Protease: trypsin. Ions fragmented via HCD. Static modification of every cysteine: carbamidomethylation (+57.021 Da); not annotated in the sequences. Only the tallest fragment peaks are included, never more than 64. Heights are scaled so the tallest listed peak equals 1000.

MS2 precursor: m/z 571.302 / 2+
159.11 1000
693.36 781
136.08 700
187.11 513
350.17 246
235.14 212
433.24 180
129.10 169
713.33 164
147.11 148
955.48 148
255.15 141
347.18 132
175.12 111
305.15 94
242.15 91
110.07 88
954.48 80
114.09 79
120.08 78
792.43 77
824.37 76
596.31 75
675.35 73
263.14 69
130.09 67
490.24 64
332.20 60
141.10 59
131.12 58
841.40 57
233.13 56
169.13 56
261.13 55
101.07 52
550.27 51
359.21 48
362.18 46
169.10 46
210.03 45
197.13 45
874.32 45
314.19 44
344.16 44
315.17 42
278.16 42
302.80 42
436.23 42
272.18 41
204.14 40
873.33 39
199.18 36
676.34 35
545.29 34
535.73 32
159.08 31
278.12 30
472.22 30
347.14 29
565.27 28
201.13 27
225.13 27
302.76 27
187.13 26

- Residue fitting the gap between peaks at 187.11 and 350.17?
  Delta = 163.06; match: tyrosine (Y) (residue mass 163.06).

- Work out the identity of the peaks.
  a2	159.11
y6	693.36
Imm-Y	136.08
b2	187.11
b3	350.17
internal VY-CO	235.14
y4	433.24
y1-H2O	129.10
y1	147.11
y6(2+)	347.18
y7	792.43
y5	596.31
y6-H2O	675.35
internal VY	263.14
y1-NH3	130.09
y3	332.20
internal PY-CO	233.13
internal VP-CO	169.13
internal PY	261.13
Imm-Q	101.07
internal PYT	362.18
b2-H2O	169.10
internal VP	197.13
y3-H2O	314.19
internal PYT-H2O	344.16
y3-NH3	315.17
y2	204.14
y6-NH3	676.34

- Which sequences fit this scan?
  SVYVPYTQGK [99%]

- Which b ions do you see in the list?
  b2 and b3.

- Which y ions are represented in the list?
  y1, y2, y3, y4, y5, y6 and y7.

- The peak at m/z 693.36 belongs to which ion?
  m/z: 693.36 | Ion: y6 | Description: the last 6 residues (PYTQGK), charge 1+

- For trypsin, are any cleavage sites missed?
  No, none.